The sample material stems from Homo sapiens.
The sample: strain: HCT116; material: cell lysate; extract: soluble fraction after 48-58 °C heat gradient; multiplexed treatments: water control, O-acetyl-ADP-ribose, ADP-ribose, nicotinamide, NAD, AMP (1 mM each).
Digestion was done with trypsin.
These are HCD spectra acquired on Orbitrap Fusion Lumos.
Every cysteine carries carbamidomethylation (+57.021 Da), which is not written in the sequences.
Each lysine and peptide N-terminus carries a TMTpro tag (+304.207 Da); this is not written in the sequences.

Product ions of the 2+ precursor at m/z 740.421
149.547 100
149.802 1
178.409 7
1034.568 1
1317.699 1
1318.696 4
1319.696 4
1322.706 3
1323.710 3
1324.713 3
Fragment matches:
b7 1034.568
Rank 1: SIESLAEVTAR (confidence 60%)
Precursor neutral mass: 1478.827 Da